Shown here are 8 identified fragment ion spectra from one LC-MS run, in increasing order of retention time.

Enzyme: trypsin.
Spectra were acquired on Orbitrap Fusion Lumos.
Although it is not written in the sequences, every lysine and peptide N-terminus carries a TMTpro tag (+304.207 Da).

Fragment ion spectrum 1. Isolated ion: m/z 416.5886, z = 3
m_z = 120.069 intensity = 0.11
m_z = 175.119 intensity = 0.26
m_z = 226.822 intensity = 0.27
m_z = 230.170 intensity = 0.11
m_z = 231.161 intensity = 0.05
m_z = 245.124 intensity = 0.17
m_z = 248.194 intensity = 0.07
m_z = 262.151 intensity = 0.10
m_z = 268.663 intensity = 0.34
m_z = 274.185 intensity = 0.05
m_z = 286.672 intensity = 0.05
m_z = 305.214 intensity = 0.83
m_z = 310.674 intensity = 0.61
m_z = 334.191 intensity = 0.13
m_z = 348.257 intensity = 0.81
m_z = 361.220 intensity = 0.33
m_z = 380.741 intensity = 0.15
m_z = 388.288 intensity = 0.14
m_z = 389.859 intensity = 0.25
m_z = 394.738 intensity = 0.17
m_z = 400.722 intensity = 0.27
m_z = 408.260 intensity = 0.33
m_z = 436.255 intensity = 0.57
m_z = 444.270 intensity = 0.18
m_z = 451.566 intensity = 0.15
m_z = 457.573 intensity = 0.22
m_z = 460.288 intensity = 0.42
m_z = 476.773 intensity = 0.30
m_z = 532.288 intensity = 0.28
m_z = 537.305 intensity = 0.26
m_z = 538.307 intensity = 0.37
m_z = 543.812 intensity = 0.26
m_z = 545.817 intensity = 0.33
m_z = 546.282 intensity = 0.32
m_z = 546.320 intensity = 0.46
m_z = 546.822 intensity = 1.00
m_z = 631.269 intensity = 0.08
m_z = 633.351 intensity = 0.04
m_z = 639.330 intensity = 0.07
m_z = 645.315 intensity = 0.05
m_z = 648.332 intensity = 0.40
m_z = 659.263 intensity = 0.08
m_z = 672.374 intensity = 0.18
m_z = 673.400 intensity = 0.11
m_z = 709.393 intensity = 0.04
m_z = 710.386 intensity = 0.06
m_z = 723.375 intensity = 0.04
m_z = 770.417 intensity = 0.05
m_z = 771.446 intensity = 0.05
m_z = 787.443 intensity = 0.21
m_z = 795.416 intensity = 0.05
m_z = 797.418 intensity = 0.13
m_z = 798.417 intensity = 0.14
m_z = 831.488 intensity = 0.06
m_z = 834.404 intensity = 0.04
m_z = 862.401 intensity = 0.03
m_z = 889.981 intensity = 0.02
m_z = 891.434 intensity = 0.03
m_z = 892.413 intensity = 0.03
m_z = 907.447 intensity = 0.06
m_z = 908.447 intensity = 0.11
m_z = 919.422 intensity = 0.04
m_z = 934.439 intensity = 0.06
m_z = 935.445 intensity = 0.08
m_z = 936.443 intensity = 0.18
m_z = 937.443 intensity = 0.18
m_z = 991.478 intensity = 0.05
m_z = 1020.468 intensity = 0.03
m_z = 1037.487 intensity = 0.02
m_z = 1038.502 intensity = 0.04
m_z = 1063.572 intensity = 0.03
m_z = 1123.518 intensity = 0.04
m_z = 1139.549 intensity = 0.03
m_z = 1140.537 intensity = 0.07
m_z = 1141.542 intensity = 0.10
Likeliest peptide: RNNVVVSR
How sure: 0.99
Competing matches: -
Molecular formula: C46[13C]7H95N17[15N]2O15
Annotation: tag ion at 305.214; y4 at 460.288; y3 at 361.220; y1 at 175.119; y7 at 787.443; b3-NH3 at 672.374; b5^2+ at 444.270; b4^2+ at 394.738; y2-NH3 at 245.124; y6 at 673.400; y2 at 262.151; y7-NH3 at 770.417; b4-NH3 at 771.446; b1^2+ at 231.161

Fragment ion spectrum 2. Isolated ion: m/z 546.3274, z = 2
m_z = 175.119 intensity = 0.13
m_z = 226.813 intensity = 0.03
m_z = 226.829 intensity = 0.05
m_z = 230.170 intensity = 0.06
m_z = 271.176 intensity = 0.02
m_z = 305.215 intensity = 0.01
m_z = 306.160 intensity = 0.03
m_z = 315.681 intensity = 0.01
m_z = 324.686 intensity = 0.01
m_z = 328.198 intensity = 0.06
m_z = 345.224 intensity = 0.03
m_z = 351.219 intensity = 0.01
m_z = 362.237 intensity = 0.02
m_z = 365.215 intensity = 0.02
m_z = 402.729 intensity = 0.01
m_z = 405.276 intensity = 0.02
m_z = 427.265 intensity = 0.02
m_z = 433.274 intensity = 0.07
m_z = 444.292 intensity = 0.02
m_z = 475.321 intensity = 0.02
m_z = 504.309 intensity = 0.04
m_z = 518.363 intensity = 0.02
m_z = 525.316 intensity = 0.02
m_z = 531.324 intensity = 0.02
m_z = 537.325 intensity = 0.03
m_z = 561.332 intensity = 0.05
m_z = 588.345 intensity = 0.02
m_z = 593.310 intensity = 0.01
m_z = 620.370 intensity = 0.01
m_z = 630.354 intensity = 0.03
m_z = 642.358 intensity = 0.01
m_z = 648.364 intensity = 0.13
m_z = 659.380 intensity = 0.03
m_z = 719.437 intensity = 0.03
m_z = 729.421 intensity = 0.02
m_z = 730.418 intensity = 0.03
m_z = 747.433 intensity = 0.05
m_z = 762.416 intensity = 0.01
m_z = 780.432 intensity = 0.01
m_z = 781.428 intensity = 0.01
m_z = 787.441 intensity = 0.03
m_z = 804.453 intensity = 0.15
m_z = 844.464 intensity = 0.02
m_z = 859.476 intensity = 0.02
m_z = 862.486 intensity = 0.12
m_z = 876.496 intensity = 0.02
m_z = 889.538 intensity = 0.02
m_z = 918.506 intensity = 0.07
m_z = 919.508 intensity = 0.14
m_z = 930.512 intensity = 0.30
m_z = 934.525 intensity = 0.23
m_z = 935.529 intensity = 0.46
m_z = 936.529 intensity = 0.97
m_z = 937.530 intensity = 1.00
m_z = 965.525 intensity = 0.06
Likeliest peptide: GAAGSVGLR
How sure: 0.99
Competing matches: -
Molecular formula: C40[13C]7H83N13[15N]2O14
Annotation: b7 at 804.453; b5 at 648.364; y1 at 175.119; b2 at 433.274; y3-NH3 at 328.198; b6 at 747.433; b4 at 561.332; b3 at 504.309; parent-H2O^2+ at 537.325; b5-H2O at 630.354; y8 at 730.418; a6 at 719.437; y7 at 659.380; y3 at 345.224; y5 at 531.324; b1 at 362.237; y6 at 588.345; b6-H2O at 729.421; y4 at 444.292; y2-NH3 at 271.176; y4-NH3 at 427.265; a2 at 405.276; a5 at 620.370; y7-NH3 at 642.358; tag ion at 305.215

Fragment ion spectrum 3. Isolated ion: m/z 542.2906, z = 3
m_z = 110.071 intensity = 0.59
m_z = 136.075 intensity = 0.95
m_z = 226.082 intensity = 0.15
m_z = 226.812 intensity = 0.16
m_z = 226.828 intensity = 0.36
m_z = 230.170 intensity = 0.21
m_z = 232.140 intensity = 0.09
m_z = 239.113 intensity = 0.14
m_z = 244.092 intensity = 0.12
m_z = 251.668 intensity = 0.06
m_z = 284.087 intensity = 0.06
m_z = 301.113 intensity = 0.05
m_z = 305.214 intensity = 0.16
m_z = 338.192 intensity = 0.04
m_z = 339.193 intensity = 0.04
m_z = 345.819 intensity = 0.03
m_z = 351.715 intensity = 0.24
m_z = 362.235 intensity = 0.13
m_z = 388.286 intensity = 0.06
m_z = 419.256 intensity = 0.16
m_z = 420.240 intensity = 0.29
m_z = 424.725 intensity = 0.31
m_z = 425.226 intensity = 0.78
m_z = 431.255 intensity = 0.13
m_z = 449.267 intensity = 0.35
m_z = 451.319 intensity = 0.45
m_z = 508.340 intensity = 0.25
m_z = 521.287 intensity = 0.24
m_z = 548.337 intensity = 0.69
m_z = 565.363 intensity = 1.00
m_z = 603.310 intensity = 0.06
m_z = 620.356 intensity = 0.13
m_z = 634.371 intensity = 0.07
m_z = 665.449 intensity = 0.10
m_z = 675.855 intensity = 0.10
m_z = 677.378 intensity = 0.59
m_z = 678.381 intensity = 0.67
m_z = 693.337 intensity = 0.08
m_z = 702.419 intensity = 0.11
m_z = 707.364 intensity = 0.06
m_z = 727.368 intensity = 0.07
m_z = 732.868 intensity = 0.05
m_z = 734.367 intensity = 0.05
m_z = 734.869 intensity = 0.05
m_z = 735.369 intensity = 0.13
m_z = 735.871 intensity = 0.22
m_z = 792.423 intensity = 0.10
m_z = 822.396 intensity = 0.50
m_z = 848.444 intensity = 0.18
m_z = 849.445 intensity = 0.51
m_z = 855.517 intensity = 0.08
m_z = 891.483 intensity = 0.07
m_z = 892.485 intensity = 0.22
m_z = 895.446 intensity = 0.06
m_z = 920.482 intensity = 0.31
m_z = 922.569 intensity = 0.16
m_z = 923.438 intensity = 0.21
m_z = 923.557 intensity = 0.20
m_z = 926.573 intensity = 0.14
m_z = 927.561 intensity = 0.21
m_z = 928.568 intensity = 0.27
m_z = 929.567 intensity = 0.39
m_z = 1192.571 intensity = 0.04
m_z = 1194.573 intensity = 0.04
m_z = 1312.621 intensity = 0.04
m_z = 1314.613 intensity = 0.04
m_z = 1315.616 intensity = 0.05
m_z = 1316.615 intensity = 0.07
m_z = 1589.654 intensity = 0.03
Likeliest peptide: DTWDTHGGK
How sure: 0.99
Competing matches: -
Molecular formula: C59[13C]14H111N15[15N]4O22
Annotation: y3 at 565.363; y3-NH3 at 548.337; imm(H) at 110.071; b4 at 822.396; y1 at 451.319; b1 at 420.240; y2 at 508.340; y4^2+ at 351.715; b2 at 521.287; b5 at 923.438; tag ion at 305.214; y4 at 702.419; b3 at 707.364; a5 at 895.446; y8^2+ at 603.310

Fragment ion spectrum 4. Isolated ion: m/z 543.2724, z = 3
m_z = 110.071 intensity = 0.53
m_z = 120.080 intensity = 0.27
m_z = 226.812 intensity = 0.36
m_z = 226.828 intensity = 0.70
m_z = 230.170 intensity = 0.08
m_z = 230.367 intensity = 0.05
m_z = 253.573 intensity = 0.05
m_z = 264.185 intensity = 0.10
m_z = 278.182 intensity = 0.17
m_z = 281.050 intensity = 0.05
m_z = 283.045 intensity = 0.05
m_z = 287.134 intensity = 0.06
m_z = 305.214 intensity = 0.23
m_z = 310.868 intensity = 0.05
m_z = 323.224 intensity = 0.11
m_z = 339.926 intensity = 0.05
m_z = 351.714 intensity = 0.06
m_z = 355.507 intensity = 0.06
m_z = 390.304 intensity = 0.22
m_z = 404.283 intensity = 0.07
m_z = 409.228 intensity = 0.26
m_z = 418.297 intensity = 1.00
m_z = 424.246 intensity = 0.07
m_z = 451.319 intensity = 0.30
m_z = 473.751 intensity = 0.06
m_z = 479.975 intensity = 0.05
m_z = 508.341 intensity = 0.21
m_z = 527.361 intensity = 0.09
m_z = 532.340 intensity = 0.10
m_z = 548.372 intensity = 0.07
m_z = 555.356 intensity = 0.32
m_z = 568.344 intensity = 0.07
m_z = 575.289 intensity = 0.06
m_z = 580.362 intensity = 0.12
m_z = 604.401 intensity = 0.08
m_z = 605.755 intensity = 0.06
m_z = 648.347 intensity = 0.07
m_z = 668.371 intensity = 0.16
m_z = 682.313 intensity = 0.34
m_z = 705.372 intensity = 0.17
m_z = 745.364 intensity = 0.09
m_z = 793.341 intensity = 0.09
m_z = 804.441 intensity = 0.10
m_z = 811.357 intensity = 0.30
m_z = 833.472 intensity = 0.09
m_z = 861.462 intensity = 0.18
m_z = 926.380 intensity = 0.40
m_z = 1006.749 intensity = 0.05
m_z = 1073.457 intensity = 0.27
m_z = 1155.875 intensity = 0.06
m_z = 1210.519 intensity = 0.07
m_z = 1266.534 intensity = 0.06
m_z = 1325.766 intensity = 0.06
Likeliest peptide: IHFDEGSSFER
How sure: 0.99
Competing matches: -
Molecular formula: C66[13C]7H107N17[15N]2O23
Annotation: b1 at 418.297; imm(H) at 110.071; y8 at 926.380; y6 at 682.313; b2 at 555.356; y7 at 811.357; imm(F) at 120.080; y9 at 1073.457; b4^2+ at 409.228; tag ion at 305.214; a1 at 390.304; b2^2+ at 278.182; y7-H2O at 793.341; a2 at 527.361; y10 at 1210.519; y10^2+ at 605.755; b5^2+ at 473.751; b3^2+ at 351.714; y2-NH3 at 287.134

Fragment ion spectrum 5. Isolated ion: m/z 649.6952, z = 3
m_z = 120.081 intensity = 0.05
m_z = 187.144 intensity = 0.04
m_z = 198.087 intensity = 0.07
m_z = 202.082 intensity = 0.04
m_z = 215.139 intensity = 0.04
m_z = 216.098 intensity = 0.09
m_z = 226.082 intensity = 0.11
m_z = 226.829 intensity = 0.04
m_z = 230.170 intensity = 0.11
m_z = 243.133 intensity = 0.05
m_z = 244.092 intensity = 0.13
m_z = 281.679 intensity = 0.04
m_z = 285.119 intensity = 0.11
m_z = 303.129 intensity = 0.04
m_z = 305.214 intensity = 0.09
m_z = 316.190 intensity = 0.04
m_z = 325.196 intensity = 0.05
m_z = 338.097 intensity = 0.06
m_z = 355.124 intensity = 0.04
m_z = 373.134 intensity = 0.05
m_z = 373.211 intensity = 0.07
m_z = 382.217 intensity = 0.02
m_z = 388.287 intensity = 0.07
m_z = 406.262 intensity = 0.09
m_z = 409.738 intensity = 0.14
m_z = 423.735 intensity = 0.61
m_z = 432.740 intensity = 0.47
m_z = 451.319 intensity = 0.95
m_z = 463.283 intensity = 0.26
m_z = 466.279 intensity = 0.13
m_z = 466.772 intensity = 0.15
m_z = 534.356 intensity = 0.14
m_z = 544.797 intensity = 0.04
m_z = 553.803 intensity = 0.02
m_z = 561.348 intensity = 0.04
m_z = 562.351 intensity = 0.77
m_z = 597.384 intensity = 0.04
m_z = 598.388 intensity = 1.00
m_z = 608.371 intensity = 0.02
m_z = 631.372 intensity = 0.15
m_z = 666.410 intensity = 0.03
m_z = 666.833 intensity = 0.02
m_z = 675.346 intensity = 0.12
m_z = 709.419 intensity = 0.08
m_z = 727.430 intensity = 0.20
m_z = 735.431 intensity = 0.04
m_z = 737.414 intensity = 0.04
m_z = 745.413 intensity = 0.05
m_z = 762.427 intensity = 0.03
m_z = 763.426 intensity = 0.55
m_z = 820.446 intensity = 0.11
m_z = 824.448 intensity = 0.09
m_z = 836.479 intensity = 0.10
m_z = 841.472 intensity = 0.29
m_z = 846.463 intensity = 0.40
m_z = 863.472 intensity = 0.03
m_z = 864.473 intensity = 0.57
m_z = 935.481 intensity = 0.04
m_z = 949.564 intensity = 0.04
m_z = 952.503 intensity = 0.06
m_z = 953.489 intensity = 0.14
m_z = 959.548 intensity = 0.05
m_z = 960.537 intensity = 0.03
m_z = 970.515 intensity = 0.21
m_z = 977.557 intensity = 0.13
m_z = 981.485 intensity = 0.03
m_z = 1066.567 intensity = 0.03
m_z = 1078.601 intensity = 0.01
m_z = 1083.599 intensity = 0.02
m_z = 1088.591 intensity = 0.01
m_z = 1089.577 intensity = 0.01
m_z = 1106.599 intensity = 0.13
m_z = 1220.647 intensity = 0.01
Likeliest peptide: TGVSNTLENEFK
How sure: 0.99
Competing matches: -
Molecular formula: C73[13C]14H141N17[15N]4O28
Annotation: y2 at 598.388; y1 at 451.319; b3 at 562.351; b6 at 864.473; b5 at 763.426; b6-H2O at 846.463; y4 at 841.472; b2 at 463.283; y5 at 970.515; y3 at 727.430; b4-H2O at 631.372; a3 at 534.356; y5-NH3 at 953.489; b7 at 977.557; int(EN) at 244.092; b8 at 1106.599; int(EN-H2O) at 226.082; int(SNT-H2O) at 285.119; a6 at 836.479; int(NT) at 216.098; b1 at 406.262; y4-NH3 at 824.448; tag ion at 305.214; y3-H2O at 709.419; int(NT-H2O) at 198.087; y5-H2O at 952.503; b5-H2O at 745.413; b7-H2O at 959.548; int(LE) at 243.133; imm(F) at 120.081; int(ENE) at 373.134; int(TL) at 215.139; int(TL-CO) at 187.144; int(SN) at 202.082; int(ENE-H2O) at 355.124; a5 at 735.431; a7 at 949.564; int(SNT) at 303.129; b7-NH3 at 960.537; y6-NH3 at 1066.567; y6 at 1083.599; b8-H2O at 1088.591; a8 at 1078.601; b8-NH3 at 1089.577; b9 at 1220.647

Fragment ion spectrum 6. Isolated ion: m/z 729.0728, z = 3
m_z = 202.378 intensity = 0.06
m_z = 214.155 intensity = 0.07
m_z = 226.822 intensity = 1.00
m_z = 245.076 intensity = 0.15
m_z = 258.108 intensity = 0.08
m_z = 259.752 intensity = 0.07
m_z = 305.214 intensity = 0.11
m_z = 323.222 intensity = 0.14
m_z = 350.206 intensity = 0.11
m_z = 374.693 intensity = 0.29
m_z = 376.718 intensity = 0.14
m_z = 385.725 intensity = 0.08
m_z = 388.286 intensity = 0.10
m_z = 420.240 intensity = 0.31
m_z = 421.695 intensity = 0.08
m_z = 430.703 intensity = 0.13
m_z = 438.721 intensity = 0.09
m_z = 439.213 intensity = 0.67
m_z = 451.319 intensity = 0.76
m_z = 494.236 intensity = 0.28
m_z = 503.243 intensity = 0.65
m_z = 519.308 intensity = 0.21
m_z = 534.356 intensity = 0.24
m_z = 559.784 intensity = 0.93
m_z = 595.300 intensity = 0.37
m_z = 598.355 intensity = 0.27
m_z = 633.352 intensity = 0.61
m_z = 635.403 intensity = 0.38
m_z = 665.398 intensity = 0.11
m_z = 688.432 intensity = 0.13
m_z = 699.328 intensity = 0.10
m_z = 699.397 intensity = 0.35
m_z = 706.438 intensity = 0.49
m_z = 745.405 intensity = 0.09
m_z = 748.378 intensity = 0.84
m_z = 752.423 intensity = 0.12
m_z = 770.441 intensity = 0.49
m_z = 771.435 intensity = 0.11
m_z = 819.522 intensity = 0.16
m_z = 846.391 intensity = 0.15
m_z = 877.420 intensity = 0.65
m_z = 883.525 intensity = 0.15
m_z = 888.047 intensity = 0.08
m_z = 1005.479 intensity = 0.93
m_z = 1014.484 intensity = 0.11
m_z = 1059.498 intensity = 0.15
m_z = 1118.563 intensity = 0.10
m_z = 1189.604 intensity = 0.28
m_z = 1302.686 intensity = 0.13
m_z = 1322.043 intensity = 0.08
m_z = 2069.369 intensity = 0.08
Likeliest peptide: DVNDEQLALIATM(+15.99)K
How sure: 0.99
Competing matches: -
Molecular formula: C82[13C]14H163N19[15N]4O31S
Annotation: b6 at 1005.479; b4 at 748.378; y1 at 451.319; b5 at 877.420; b3 at 633.352; y4-CH4SO at 706.438; y4 at 770.441; y3-CH4SO at 635.403; y3 at 699.397; b1 at 420.240; b8 at 1189.604; y2 at 598.355; y2-CH4SO at 534.356; b2 at 519.308; y5-CH4SO at 819.522; int(DE) at 245.076; y5 at 883.525; y4-H2O^2+ at 376.718; b9 at 1302.686; y4-H2O at 752.423; y3^2+ at 350.206; tag ion at 305.214; b7 at 1118.563; y4^2+ at 385.725; int(EQ) at 258.108

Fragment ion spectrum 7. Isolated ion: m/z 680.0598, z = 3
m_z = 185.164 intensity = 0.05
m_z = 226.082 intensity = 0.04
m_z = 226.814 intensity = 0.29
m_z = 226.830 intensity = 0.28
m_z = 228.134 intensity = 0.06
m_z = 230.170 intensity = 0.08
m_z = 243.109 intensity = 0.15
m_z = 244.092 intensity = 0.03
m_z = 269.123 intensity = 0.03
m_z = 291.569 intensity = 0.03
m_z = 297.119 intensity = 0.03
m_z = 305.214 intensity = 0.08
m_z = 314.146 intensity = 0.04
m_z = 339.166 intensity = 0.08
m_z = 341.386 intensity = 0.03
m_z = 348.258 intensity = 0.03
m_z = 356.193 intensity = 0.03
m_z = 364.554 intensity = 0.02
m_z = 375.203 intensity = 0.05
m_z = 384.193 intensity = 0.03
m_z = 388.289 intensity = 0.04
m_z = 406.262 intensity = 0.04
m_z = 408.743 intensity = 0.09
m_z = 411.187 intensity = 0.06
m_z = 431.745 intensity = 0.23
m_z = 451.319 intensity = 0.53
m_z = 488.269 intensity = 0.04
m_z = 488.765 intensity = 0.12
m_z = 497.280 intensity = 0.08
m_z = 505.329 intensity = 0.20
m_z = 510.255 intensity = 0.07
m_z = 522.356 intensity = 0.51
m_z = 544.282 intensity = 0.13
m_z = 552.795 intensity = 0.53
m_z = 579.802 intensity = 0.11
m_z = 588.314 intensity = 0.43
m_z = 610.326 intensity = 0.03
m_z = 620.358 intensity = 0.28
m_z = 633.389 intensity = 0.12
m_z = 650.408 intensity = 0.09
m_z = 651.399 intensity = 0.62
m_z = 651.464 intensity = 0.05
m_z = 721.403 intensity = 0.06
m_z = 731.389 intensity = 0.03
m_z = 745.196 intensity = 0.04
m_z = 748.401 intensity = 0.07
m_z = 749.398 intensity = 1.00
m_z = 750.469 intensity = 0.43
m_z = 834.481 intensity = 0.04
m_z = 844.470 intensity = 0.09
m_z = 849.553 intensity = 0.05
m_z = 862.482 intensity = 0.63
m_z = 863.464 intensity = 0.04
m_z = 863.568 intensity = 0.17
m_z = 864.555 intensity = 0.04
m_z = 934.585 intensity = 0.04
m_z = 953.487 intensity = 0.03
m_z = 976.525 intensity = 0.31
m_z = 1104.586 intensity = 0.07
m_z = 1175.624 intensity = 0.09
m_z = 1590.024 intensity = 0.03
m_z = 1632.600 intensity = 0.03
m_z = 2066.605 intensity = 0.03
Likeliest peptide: TVDELNQALVEAK
How sure: 0.99
Competing matches: -
Molecular formula: C77[13C]14H154N18[15N]4O29
Annotation: b4 at 749.398; b5 at 862.482; y3 at 651.399; y1 at 451.319; y2 at 522.356; y4 at 750.469; b6 at 976.525; b3 at 620.358; b2 at 505.329; int(NQ) at 243.109; y3-H2O at 633.389; b8 at 1175.624; b5-H2O at 844.470; tag ion at 305.214; b7 at 1104.586; int(LN) at 228.134; a4 at 721.403; int(NQA) at 314.146; b1 at 406.262; y6 at 934.585; b4-H2O at 731.389; int(LNQ) at 356.193

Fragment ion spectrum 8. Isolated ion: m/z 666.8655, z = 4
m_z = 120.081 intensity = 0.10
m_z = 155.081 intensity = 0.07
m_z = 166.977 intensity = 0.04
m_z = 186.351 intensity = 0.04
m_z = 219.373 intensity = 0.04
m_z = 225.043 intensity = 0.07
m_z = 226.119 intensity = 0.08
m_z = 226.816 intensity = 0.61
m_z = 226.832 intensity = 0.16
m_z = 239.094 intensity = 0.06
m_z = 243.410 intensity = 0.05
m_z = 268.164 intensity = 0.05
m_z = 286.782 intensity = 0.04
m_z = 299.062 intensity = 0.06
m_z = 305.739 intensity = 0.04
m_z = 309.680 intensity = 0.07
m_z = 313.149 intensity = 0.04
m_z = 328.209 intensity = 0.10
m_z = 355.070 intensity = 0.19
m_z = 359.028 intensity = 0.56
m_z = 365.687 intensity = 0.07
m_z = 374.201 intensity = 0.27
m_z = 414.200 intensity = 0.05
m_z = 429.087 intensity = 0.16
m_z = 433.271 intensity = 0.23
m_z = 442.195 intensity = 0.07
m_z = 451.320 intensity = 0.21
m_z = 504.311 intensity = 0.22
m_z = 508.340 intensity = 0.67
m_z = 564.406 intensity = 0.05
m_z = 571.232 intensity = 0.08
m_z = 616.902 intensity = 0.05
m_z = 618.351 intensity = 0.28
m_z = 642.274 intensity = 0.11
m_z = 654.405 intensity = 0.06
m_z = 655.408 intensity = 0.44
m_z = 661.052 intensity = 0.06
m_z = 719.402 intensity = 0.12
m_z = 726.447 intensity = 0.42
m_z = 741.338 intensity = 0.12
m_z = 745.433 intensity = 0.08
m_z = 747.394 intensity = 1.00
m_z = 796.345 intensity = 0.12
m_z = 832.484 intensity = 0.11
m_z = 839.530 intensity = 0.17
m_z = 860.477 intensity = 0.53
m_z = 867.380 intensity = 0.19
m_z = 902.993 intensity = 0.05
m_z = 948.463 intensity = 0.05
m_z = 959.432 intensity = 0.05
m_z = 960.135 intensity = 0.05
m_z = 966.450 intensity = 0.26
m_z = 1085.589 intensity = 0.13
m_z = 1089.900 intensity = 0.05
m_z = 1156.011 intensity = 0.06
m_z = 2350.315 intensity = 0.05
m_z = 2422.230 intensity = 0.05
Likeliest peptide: QANELPGAPSQEEAVIAFGK
How sure: 0.99
Competing matches: -
Molecular formula: C106[13C]14H192N26[15N]4O37
Annotation: b4 at 747.394; y2 at 508.340; b5 at 860.477; y3 at 655.408; y4 at 726.447; b3 at 618.351; b1 at 433.271; b2 at 504.311; y1 at 451.320; y5 at 839.530; b8 at 1085.589; a4 at 719.402; a5 at 832.484; int(PSQEEA) at 642.274; imm(F) at 120.081; y3^2+ at 328.209; int(PSQEE) at 571.232; int(PGA) at 226.119; int(PG) at 155.081; int(PSQE) at 442.195; y15^2+ at 902.993; int(LPG) at 268.164; int(PSQ) at 313.149